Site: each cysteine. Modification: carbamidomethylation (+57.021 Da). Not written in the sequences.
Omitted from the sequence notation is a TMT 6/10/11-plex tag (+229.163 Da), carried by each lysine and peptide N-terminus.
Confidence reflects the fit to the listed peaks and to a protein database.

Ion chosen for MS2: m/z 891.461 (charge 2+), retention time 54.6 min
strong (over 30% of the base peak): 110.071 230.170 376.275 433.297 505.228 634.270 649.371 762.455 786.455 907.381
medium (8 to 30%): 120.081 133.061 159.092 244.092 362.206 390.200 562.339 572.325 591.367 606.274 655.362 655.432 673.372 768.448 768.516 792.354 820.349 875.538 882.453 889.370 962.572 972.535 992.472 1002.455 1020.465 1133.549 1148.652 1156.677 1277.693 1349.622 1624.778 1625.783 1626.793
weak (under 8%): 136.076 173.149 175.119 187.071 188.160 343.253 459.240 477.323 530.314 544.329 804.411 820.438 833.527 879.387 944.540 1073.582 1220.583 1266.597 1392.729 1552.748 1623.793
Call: CDEWSIISEGK (prob. 99%)
Modifications: only the fixed ones; Monoisotopic mass: 1780.9071 Da; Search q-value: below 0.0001
Labelled peaks: 376.275 = y1, 433.297 = y2, 562.339 = y3, 649.371 = y4, 762.455 = y5, 875.538 = y6, 962.572 = y7, 1148.652 = y8, 1277.693 = y9, 1392.729 = y10, 390.200 = b1, 505.228 = b2, 634.270 = b3, 820.349 = b4, 907.381 = b5, 1020.465 = b6, 1133.549 = b7, 1220.583 = b8, 1349.622 = b9, 544.329 = y3-H2O, 889.370 = b5-H2O, 1002.455 = b6-H2O, 362.206 = a1, 606.274 = a3, 792.354 = a4, 879.387 = a5, 992.472 = a6, 882.453 = p-H2O++, 187.071 = int EG, 159.092 = imm. W, 230.170 = whole tag

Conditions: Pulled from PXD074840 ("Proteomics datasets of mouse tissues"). Sample: Mus musculus. Peptides were produced with trypsin as the protease. Instrument and fragmentation method: Orbitrap Exploris 240, HCD.